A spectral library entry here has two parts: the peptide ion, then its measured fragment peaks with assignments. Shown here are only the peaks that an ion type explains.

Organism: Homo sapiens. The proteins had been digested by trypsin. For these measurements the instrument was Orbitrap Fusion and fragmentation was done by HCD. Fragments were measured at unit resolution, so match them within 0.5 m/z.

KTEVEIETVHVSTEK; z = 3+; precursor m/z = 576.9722
110.21 25 immonium H
129.20 100 y1-H2O
147.11 32 y1
350.93 36 b6²⁺ or y6²⁺
464.39 32 y4
515.72 38 y9²⁺ or b9²⁺
563.42 30 y5
583.91 24 b10²⁺
686.13 24 y12²⁺
700.36 52 y6 or b6
750.78 20 y13²⁺
1029.61 29 y9 or b9
Match probability: 99%

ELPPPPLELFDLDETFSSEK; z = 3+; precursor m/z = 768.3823
120.18 89 immonium F
129.15 21 y1-H2O
147.13 18 y1
215.22 61 a2
243.05 23 b2
349.82 14 y6²⁺
363.18 21 y3
437.26 19 b4
450.24 51 y4
534.36 23 b5
597.32 48 y5
598.34 14 y5 isotope
613.38 15 b6-H2O
631.39 85 b6
632.38 29 b6 isotope
698.40 53 y6
699.37 15 y6 isotope
744.44 91 b7
745.39 33 b7 isotope
827.34 41 y7
828.43 20 y7 isotope
873.37 44 b8
874.44 18 b8 isotope
934.29 38 y16²⁺
942.43 100 y8
943.39 43 y8 isotope
982.75 36 y17²⁺
986.62 16 b9
1022.22 15 y18-H2O²⁺
1031.25 44 y18²⁺
1055.55 46 y9
1056.60 19 y9 isotope
1170.53 33 y10
1171.53 23 y10 isotope
Match probability: 99%